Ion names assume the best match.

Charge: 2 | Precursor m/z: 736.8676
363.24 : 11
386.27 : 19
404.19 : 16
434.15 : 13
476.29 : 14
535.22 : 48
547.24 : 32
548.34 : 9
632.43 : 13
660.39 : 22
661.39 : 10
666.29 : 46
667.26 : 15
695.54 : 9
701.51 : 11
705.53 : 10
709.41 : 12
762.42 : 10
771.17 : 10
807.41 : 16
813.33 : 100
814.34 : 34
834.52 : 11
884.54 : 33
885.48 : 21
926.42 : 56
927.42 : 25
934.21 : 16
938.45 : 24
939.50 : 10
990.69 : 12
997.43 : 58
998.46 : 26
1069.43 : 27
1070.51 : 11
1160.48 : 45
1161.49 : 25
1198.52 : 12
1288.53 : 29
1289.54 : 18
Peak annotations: 813.33 y6 | 997.43 y8 | 926.42 y7 | 535.22 y4 | 666.29 y5 | 1160.48 y9 | 814.34 y6 M+1 | 547.24 b6 | 1288.53 y11 | 1069.43 b10 | 998.46 y8 M+1 | 1161.49 y9 M+1 | 927.42 y7 M+1 | 938.45 b9 | 660.39 b7 | 1289.54 y11 M+1 | 404.19 y3 | 807.41 b8 | 667.26 y5 M+1 | 476.29 b5 | 1198.52 b11 | 1070.51 b10 M+1 | 701.51 y12 2+ | 939.50 b9 M+1 | 661.39 b7 M+1 | 548.34 b6 M+1
Call: AIGAYALFMMEQK
Certainty: secure, 99%
Modified residues: none; Chemical formula: C67H105N15O18S2; Calculated mass: 1471.7203 Da; Share of listed intensity explained: 79%; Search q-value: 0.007; Precursor neutral mass: 1471.721 Da

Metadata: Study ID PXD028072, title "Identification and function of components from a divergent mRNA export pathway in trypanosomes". This sample is of Trypanosoma cruzi Dm28c origin. The study looks for protein interactors of the mRNA export factors TcSub2 and TceIF4AIII in Trypanosoma cruzi, to find new parts of the trypanosome mRNA maturation and export machinery. Each bait purification is paired with a wild-type control purification. Sample conditions: strain: Dm28c; treatment: pull-down bait TcSub2. Proteolysis: trypsin. For these measurements the instrument was LTQ Orbitrap XL ETD. Expect fragment mass errors of up to 0.5 m/z.